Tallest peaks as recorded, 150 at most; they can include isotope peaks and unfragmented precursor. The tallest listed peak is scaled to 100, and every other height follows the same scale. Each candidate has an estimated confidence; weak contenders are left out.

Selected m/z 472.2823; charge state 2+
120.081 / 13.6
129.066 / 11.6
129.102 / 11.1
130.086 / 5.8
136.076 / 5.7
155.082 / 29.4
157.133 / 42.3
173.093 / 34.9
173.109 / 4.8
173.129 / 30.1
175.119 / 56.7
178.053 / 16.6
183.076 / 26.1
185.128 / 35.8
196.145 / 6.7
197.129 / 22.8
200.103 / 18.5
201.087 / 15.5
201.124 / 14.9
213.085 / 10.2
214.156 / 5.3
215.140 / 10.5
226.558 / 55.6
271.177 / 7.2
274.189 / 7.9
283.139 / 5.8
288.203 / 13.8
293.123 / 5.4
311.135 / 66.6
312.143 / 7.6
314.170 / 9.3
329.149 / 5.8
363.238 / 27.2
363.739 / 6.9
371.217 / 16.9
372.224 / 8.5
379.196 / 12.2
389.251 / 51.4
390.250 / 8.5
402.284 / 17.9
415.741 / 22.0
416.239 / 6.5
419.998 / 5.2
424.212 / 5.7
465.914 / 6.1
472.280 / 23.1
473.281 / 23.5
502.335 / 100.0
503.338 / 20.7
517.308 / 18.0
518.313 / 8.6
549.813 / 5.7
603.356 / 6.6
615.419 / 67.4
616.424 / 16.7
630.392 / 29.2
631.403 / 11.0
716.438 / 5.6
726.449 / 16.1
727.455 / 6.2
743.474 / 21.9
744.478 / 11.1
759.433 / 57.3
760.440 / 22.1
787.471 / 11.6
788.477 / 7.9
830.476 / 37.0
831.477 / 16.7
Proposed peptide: EAQILTLR
P(correct): 99%
Chemical formula: C41H74N12O13 | Calculated monoisotopic mass: 942.5498 Da | Precursor error: +0.2 ppm | Intensity explained: 48% | Cleavages seen: 6 of 7 | Residues whose order the peaks leave open: E1-A2
Fragment assignments: 173.093 (a2), 175.119 (y1), 183.076 (b2-18), 197.129 (int LT-18), 200.103 (int AQ), 201.087 (b2), 215.140 (int LT), 271.177 (y2-17), 288.203 (y2), 311.135 (b3-18), 329.149 (b3), 363.238 (y6-18^2), 363.739 (y6-18^2 iso1), 389.251 (y3), 390.250 (y3 iso1), 472.280 (p^2), 502.335 (y4), 503.338 (y4 iso1), 615.419 (y5), 616.424 (y5 iso1), 726.449 (y6-17), 727.455 (y6-17 iso1), 743.474 (y6), 744.478 (y6 iso1)

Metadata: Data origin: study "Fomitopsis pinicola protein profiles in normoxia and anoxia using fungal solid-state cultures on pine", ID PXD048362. The origin of the sample is Fomitopsis pinicola. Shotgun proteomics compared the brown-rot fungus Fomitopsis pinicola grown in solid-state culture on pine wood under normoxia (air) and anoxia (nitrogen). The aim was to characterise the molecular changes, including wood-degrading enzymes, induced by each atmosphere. Proteolysis was carried out with trypsin. The instrument was Orbitrap Exploris 480.